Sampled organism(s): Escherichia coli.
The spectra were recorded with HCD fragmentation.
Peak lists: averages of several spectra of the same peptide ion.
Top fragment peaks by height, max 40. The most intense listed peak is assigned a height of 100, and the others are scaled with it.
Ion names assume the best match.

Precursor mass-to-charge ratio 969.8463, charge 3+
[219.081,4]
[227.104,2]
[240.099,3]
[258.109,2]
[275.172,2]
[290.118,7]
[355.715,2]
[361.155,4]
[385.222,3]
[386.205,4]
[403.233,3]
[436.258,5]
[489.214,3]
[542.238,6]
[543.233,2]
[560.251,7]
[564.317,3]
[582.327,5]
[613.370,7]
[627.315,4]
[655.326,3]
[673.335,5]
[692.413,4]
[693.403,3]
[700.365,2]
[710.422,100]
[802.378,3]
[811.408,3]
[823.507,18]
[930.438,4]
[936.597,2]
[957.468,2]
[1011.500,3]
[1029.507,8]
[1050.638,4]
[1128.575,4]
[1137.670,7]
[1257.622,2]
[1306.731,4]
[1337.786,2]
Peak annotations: 275.172 (y2+ +QK) | 403.233 (y3+ +Q) | 613.370 (y5+ +PL) | 710.422 (y6+ +P) | 355.715 (y6++) | 823.507 (y7+ +L) | 936.597 (y8+ +I) | 1050.638 (y9+ +N) | 1137.670 (y10+ +S) | 1337.786 (y12+ +SL) | 219.081 (b2+ +SM) | 290.118 (b3+ +A) | 361.155 (b4+ +A) | 489.214 (b5+ +Q) | 560.251 (b6+ +A) | 673.335 (b7+ +I) | 802.378 (b8+ +E) | 930.438 (b9+ +Q) | 1029.507 (b10+ +V) | 1128.575 (b11+ +V) | 1257.622 (b12+ +E) | 385.222 (y3-H2O+) | 386.205 (y3-NH3+) | 542.238 (b6-H2O+) | 655.326 (b7-H2O+) | 1011.500 (b10-H2O+) | 240.099 (internal EQ-H2O) | 258.109 (internal EQ) | 436.258 (internal PPLQ) | 564.317 (internal PPLQQ) | 543.233 (b6-H2O+ M+1)
Best hit: SMAAQAIEQVVEQGQSLSNILPPLQQK
Probability: 0.99
Not ruled out: none in contention
Modifications: none
Matched intensity: 89%
Residues the ladder does not order: S1-M2, Q13-Q15, S16-L17, P23-L24, Q26-K27